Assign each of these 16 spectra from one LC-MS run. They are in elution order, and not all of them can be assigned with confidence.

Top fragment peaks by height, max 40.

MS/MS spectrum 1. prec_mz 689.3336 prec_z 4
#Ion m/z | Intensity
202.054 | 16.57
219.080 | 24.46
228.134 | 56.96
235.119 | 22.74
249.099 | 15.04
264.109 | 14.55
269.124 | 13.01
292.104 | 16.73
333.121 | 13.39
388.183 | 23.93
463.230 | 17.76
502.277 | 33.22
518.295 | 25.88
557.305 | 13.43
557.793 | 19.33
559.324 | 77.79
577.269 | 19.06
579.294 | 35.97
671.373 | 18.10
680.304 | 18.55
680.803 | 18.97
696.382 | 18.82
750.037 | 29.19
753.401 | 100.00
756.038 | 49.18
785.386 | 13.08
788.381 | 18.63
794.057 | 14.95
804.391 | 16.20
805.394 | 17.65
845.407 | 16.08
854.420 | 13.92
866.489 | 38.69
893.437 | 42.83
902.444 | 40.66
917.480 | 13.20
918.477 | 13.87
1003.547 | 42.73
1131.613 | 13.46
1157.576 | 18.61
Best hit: GVAM(+15.99)NPVEHPHGGGNH(+15.99)QHIGHPSTVR 20%; or GVAMNP(+15.99)VEHPHGGGNH(+15.99)QHIGHPSTVR 5%; or GVAMNPVEH(+15.99)PHGGGNH(+15.99)QHIGHPSTVR 5%
Same sequence; the site is what is uncertain.
Interpreted peaks (top candidate):
219.080,internal AM(+15.99)
228.134,b3
235.119,internal HP
333.121,internal AM(+15.99)N
463.230,internal PVEH
502.277,y9²⁺
557.305,y10-H2O²⁺
557.793,y10-NH3²⁺
559.324,y5
696.382,y6
753.401,y7
756.038,y21³⁺
785.386,y15²⁺
794.057,y22³⁺
845.407,y16-NH3²⁺
866.489,y8
893.437,y17-H2O²⁺
902.444,y17²⁺
1003.547,y9
1131.613,y10

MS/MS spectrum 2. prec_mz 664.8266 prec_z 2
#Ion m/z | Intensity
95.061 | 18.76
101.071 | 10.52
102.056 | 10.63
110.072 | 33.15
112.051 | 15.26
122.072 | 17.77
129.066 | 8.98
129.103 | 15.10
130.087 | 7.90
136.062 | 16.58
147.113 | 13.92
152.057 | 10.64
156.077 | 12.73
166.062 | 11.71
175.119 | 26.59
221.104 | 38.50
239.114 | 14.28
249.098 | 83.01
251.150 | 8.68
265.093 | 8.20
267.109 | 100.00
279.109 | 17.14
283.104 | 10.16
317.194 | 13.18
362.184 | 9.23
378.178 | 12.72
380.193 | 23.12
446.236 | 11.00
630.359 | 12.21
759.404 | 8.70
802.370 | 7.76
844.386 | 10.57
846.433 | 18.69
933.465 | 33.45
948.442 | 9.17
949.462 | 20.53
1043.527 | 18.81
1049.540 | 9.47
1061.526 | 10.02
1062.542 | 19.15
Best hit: none found

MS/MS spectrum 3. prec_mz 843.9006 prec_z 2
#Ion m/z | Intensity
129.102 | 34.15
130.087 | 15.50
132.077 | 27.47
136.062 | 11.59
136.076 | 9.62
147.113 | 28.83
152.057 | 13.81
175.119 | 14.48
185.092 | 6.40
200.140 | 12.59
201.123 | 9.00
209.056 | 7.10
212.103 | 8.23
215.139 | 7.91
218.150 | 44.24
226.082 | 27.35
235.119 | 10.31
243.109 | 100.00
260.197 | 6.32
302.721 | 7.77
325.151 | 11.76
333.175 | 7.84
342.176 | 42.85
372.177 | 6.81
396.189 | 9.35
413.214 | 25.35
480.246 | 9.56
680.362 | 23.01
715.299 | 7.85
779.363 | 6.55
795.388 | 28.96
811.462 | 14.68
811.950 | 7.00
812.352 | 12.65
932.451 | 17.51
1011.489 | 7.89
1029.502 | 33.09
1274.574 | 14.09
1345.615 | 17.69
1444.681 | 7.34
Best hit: NQVAMNPHN(+0.98)TVFDAK 99%
Backbone bonds with an ion: 11 of 14
Protein match: Heat shock protein hsp-1 (hsp-1, P09446)
Interpreted peaks:
129.102,y1-H2O
130.087,y1-NH3
147.113,y1
200.140,y2-H2O
201.123,y2-NH3
212.103,internal NP
218.150,y2
226.082,b2-NH3
235.119,internal PH
243.109,b2
325.151,b3-NH3
333.175,y3
342.176,b3
396.189,b4-NH3
413.214,b4
480.246,y4
680.362,y6
795.388,y7
932.451,y8
1011.489,y9-H2O
1029.502,y9
1274.574,y11
1345.615,y12
1444.681,y13

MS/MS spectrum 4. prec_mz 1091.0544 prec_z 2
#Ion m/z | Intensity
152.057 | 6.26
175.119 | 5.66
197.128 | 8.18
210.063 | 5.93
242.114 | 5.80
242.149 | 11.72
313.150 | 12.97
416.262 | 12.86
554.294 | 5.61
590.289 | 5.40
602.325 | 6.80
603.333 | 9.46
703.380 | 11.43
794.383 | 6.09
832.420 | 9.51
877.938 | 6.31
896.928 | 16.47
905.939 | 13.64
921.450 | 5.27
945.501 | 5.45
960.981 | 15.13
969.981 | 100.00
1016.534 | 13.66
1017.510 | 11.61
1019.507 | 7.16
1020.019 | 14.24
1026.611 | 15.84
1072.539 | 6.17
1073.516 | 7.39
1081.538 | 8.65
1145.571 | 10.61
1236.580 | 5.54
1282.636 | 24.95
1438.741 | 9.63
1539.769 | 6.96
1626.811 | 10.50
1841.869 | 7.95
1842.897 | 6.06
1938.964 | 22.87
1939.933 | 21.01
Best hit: AAVPSGASTGVHEALELRDGDK as its M+1 isotope 99%
Backbone bonds with an ion: 15 of 21
Protein match: Enolase (enol-1, Q27527)
Interpreted peaks:
197.128,internal VP
242.114,internal PSG
242.149,b3
313.150,internal PSGA
554.294,b7
590.289,y5
703.380,y6
832.420,y7
877.938,y17²⁺
921.450,y18²⁺
945.501,y8
960.981,y19-H2O²⁺
969.981,y19²⁺
1016.534,y9
1017.510,b21²⁺
1019.507,y20²⁺
1081.538,prec-H2O²⁺
1145.571,y10
1282.636,y11
1438.741,y13
1539.769,y14
1626.811,y15
1841.869,y18
1938.964,y19

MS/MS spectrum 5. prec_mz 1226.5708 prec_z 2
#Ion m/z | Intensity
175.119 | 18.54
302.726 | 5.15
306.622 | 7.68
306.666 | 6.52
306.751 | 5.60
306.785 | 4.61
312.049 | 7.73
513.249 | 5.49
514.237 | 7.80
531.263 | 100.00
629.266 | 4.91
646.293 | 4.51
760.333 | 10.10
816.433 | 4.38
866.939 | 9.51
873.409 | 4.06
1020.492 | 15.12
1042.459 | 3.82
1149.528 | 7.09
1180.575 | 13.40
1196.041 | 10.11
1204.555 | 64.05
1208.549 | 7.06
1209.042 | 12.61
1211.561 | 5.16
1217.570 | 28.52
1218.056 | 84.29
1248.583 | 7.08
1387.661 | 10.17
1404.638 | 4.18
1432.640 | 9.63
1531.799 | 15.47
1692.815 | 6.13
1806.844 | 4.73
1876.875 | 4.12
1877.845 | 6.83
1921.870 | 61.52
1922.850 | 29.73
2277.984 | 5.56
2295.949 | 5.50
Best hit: TGSQGQ(+0.98)C(+57.02)TQVRVEFINDQNNR 40%; or TGSQ(+0.98)GQC(+57.02)TQVRVEFINDQNNR 30%; or TGSQGQC(+57.02)TQ(+0.98)VRVEFINDQNNR 15%
Same sequence; the site is what is uncertain.
Protein match: Small ribosomal subunit protein eS28 (rps-28, Q95Y04)
Interpreted peaks (top candidate):
175.119,y1
513.249,y4-H2O
514.237,y4-NH3
531.263,y4
629.266,y5-NH3
646.293,y5
760.333,y6
866.939,y14²⁺
873.409,y7
1020.492,y8
1149.528,y9
1204.555,b11
1217.570,prec-H2O²⁺
1218.056,prec-NH3²⁺
1248.583,y10
1387.661,y11-NH3
1432.640,b13
1692.815,b15
1806.844,b16
1921.870,b17
2277.984,b20

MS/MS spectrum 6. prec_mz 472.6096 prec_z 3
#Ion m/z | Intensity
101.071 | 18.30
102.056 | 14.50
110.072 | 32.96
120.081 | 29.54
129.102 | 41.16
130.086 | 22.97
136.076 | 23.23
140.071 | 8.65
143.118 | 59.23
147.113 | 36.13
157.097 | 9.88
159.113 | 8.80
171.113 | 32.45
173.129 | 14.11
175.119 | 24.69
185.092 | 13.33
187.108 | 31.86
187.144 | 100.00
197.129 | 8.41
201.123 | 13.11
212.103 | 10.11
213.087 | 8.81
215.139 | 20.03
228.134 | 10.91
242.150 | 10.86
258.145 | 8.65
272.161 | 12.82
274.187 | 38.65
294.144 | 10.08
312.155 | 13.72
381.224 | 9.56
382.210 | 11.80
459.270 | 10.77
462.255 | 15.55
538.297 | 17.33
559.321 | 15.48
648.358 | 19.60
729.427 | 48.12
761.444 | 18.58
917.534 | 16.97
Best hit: QTVAVGVIK(+58.01)SVEK 40%
Interpreted peaks:
101.071,a1
102.056,E immonium
129.102,y1-H2O
130.086,y1-NH3
147.113,y1
212.103,b2-H2O
213.087,b2-NH3
228.134,internal AVG
258.145,y2-H2O
272.161,internal TVA
312.155,b3-NH3
381.224,y6²⁺
382.210,b4-H2O
459.270,y8²⁺
462.255,y4
538.297,b6-H2O
648.358,y5
761.444,y6
917.534,y8

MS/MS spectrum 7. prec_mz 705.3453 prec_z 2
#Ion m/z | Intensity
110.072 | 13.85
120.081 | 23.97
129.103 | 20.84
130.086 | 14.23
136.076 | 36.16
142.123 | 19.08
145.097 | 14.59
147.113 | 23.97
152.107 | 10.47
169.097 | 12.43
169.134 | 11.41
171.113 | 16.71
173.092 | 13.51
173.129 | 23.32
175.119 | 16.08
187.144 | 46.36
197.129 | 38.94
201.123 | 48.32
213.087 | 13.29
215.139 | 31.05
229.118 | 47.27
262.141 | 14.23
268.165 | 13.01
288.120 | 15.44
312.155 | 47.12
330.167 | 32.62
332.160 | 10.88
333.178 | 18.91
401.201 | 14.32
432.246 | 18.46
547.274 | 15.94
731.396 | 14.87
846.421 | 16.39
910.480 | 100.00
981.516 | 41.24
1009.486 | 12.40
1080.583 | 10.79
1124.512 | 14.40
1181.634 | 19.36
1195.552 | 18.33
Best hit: LTADYDALDVAN(+0.98)K 99%
Backbone bonds with an ion: 10 of 12
Protein match: Large ribosomal subunit protein uL23A (rpl-23A.1, P48162)
Interpreted peaks:
129.103,y1-H2O
130.086,y1-NH3
136.076,Y immonium
147.113,y1
187.144,a2
197.129,b2-H2O
215.139,b2
262.141,y2
268.165,b3-H2O
288.120,internal TAD
333.178,y3
401.201,b4
432.246,y4
547.274,y5
731.396,y7
846.421,y8
1009.486,y9
1124.512,y10
1195.552,y11

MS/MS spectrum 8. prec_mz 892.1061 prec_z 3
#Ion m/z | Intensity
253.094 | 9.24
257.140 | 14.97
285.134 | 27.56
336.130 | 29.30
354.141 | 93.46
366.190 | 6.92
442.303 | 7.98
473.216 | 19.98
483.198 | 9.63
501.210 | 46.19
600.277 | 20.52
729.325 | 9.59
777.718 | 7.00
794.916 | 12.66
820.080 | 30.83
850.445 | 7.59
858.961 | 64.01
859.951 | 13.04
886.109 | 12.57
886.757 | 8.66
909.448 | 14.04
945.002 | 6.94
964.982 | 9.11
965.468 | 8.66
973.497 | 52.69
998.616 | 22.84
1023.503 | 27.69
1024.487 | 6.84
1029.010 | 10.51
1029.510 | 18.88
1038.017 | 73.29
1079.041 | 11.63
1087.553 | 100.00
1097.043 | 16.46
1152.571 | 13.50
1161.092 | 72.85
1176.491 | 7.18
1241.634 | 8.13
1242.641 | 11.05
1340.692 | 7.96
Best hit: TN(+0.98)HFVEGGDFGNREDQINNLLRK 85%
Backbone bonds with an ion: 7 of 22
Protein match: Large ribosomal subunit protein uL30 (rpl-7, O01802)
Interpreted peaks:
253.094,internal N(+0.98)H
257.140,internal HF-CO
285.134,internal HF
336.130,b3-H2O
354.141,b3
473.216,a4
483.198,b4-H2O
501.210,b4
600.277,b5
729.325,b6
820.080,y21³⁺
850.445,y14-NH3²⁺
858.961,y14²⁺
886.109,prec-H2O³⁺
964.982,y17-NH3²⁺
973.497,y17²⁺
998.616,y8
1029.010,y18-H2O²⁺
1029.510,y18-NH3²⁺
1038.017,y18²⁺
1079.041,y19-NH3²⁺
1087.553,y19²⁺
1152.571,y20-NH3²⁺
1161.092,y20²⁺

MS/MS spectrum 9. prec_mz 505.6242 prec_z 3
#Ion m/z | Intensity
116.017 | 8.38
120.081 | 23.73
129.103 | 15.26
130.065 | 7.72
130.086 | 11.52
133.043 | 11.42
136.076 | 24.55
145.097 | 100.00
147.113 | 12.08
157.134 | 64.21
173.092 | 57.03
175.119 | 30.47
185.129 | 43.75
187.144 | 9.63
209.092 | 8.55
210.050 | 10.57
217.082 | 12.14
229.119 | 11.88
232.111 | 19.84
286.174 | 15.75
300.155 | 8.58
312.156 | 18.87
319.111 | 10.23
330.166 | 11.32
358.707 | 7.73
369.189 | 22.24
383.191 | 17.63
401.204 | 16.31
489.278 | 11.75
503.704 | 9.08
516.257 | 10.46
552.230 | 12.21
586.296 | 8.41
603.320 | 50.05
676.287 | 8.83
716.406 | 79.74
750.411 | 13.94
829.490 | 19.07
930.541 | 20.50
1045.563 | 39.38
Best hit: TAIAIDTIINQK(+58.01)R 75%
Interpreted peaks:
145.097,a2
157.134,internal AI-CO
173.092,b2
175.119,y1
185.129,internal AI
217.082,internal DT
229.119,internal ID
286.174,b3
300.155,internal AID
312.156,internal IDT-H2O
330.166,internal IDT
358.707,y5²⁺
401.204,internal AIDT
489.278,y3
586.296,y4-NH3
603.320,y4
716.406,y5
829.490,y6
930.541,y7
1045.563,y8

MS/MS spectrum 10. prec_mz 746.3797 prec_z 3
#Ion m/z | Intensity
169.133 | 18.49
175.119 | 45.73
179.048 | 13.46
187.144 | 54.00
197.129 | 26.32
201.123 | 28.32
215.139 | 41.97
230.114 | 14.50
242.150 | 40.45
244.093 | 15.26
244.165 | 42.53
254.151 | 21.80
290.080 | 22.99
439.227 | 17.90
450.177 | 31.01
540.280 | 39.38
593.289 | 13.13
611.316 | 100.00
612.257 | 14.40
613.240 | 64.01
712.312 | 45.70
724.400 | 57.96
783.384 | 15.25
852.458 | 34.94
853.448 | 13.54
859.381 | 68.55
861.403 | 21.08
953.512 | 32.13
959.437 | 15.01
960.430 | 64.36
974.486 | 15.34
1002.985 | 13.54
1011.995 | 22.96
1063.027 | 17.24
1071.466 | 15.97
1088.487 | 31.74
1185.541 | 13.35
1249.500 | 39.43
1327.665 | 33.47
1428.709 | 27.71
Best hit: LTGTLEGHTGW(+31.99)VTQIATYTR 85%
Backbone bonds with an ion: 12 of 19
Protein match: Small ribosomal subunit protein RACK1 (rack-1, Q21215)
Interpreted peaks:
175.119,y1
187.144,a2
197.129,b2-H2O
201.123,internal VT
215.139,b2
230.114,internal TQ
242.150,internal QI
244.165,a3
254.151,b3-H2O
439.227,y3
540.280,y4
593.289,b11²⁺
611.316,y5
724.400,y6
783.384,y13²⁺
852.458,y7
953.512,y8
974.486,y17-H2O²⁺
1002.985,y18-H2O²⁺
1011.995,y18²⁺
1185.541,b11
1327.665,y11
1428.709,y12

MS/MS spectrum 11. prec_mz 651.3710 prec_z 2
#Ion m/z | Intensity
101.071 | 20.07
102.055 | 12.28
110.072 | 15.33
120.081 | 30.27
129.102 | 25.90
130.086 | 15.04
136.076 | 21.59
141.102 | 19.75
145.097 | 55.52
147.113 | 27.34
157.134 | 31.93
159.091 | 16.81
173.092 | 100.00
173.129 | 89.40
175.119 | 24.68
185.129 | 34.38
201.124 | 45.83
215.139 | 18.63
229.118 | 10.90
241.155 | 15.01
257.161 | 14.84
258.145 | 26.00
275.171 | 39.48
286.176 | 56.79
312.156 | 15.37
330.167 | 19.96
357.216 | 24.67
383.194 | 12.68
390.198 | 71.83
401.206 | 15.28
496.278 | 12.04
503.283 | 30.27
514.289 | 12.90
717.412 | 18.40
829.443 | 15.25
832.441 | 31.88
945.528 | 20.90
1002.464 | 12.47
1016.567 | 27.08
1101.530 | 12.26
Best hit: TAIAIDTIIN(+0.98)QK 99%
Backbone bonds with an ion: 9 of 11
Protein match: ATP synthase subunit alpha, mitochondrial (atp-1, Q9XXK1)
Interpreted peaks:
101.071,Q immonium
129.102,y1-H2O
130.086,y1-NH3
145.097,a2
147.113,y1
157.134,internal AI-CO
173.092,b2
185.129,internal AI
201.124,internal ID-CO
215.139,internal TI
229.118,internal ID
257.161,y2-H2O
258.145,y2-NH3
275.171,y2
286.176,b3
312.156,internal IDT-H2O
330.167,internal IDT
357.216,b4
390.198,y3
401.206,internal AIDT
503.283,y4
717.412,y6
832.441,y7
945.528,y8
1016.567,y9

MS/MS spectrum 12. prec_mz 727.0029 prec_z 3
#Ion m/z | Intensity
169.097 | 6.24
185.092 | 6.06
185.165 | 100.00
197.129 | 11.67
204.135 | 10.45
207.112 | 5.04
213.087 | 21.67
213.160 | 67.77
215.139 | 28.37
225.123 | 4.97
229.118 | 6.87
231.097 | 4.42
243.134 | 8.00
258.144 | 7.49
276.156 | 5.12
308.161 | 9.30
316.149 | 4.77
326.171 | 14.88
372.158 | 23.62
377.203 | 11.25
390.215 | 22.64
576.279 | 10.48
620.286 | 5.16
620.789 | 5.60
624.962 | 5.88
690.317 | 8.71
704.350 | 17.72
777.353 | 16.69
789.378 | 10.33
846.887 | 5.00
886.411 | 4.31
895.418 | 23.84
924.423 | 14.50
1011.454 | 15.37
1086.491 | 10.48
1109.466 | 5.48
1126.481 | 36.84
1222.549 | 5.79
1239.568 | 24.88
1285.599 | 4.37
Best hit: no reliable match

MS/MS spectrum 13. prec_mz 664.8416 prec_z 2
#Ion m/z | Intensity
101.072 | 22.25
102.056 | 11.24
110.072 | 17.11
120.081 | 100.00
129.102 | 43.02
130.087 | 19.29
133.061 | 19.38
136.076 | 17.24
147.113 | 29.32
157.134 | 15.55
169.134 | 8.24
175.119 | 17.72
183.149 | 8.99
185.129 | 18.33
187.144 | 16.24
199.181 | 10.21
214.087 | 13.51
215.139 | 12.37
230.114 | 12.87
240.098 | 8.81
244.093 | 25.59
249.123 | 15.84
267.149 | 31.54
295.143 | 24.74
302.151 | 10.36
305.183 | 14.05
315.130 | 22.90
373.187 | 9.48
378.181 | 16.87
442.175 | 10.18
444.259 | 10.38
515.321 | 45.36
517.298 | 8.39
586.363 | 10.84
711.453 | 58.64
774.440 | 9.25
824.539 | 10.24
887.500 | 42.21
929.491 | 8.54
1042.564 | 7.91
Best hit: FFM(+15.99)PGFAPLSAK 99%
Backbone bonds with an ion: 6 of 11
Cleavage: one end was not made by the enzyme
Interpreted peaks:
120.081,F immonium
129.102,y1-H2O
130.087,y1-NH3
147.113,y1
267.149,a2
295.143,b2
302.151,internal PGF
305.183,y3
373.187,internal PGFA
378.181,b3-CH4SO
442.175,b3
444.259,y9²⁺
515.321,y5
586.363,y6
887.500,y9

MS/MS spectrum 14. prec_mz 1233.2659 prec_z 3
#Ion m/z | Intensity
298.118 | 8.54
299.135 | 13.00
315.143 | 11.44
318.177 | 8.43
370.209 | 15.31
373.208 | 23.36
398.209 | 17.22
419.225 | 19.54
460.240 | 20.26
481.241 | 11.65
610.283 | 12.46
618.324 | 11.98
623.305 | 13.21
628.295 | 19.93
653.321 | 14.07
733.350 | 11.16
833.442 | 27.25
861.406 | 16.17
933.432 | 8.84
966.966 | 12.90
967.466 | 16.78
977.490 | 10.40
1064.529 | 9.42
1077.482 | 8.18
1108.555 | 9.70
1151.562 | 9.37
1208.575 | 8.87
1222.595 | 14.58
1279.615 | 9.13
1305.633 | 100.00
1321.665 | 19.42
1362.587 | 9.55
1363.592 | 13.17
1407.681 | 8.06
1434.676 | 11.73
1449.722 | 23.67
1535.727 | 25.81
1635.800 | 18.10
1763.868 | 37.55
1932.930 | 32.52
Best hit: no peptide assigned

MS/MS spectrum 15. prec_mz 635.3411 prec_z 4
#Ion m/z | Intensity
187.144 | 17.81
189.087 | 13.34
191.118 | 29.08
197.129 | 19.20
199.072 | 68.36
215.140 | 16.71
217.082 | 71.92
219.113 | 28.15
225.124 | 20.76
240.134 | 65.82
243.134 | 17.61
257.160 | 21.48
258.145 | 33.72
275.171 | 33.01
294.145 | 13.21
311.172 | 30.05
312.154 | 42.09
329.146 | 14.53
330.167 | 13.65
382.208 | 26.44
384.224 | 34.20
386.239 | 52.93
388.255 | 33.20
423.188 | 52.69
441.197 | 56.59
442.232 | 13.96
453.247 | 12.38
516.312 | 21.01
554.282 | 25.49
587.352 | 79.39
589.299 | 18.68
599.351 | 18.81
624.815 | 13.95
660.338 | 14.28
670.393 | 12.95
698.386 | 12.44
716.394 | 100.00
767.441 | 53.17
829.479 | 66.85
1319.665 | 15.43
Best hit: AFIADPSK(+58.01)FAAAAPAAAAAPAAAAPAAK 35%
Interpreted peaks:
191.118,a2
219.113,b2
240.134,internal AAP
311.172,internal AAAP
382.208,internal PAAAA
384.224,y9²⁺
386.239,y4
453.247,internal PAAAAA
589.299,b11²⁺
599.351,y7
624.815,b12²⁺
660.338,b13²⁺
670.393,y8
767.441,y9
1319.665,b13

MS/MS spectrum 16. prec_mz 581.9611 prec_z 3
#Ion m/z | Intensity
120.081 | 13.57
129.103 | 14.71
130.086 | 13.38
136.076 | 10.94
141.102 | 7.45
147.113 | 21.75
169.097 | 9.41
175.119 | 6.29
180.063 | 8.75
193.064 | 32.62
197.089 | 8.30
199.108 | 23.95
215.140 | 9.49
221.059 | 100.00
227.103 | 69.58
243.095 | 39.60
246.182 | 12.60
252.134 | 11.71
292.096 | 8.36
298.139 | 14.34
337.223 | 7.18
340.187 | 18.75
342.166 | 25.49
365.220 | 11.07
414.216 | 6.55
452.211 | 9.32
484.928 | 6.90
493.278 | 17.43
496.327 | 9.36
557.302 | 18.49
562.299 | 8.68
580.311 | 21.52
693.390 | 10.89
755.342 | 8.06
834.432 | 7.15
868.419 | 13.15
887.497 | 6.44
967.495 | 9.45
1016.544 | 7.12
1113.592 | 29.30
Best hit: GM(+31.99)APELPEDLYHLVK 90%
Backbone bonds with an ion: 8 of 14
Protein match: Small ribosomal subunit protein uS15 (rps-13, P51404)
Interpreted peaks:
129.103,y1-H2O
130.086,y1-NH3
136.076,Y immonium
147.113,y1
193.064,a2
221.059,b2
246.182,y2
292.096,b3
298.139,internal APE
340.187,internal PEL
414.216,internal LYH
484.928,y12³⁺
496.327,y4
557.302,y9²⁺
755.342,internal PEDLYH
887.497,y7
1016.544,y8
1113.592,y9

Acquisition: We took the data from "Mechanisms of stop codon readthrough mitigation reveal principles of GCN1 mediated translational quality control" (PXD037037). Species listed for the study: Caenorhabditis elegans and Homo sapiens. Digestion was done with trypsin. Acquisition details: instrument Q Exactive HF, fragmentation HCD.